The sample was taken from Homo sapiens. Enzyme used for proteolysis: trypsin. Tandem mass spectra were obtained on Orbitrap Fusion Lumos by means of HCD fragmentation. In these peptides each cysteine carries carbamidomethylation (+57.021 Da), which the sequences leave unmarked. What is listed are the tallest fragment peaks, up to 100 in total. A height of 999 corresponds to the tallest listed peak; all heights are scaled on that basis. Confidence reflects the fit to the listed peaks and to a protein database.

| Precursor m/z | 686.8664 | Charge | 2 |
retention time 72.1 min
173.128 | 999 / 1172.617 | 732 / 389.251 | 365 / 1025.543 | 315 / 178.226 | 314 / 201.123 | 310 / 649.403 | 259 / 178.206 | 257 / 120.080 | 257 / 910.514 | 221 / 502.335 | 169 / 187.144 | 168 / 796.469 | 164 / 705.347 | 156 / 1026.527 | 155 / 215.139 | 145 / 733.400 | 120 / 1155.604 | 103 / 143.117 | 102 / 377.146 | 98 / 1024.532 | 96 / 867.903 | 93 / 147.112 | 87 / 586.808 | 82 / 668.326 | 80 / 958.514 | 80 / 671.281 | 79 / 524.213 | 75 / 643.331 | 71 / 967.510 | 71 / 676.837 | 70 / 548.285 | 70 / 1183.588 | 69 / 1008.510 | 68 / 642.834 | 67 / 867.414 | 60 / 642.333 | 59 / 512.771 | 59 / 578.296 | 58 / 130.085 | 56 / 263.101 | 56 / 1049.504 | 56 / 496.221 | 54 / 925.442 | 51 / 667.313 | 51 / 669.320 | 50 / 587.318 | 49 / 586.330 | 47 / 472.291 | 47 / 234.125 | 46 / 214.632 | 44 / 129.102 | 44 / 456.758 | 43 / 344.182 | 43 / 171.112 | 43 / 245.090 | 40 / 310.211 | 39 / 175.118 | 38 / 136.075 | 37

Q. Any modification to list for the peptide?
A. Yes, the peptide has a diglycine remnant of ubiquitin on K9.

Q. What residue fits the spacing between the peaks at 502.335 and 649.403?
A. That is a gap of 147.068, so it matches phenylalanine (F) (residue mass 147.068).

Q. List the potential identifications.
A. TVFDNFFIK[+114.0429]K, 99%

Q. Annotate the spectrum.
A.
immonium F: 120.080
y1-H2O+: 129.102
y1-NH3+: 130.085
y1+: 147.112
a2+: 173.128
b2+: 201.123
int. FD: 263.101
int. FDN: 377.146
y2+: 389.251
y3+: 502.335
int. FDNF: 524.213
y8-NH3++: 578.296
y8++: 586.808
y4+: 649.403
y5+: 796.469
y6+: 910.514
y7-NH3+: 1008.510
y7+: 1025.543
y8+: 1172.617

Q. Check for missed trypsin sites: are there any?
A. No.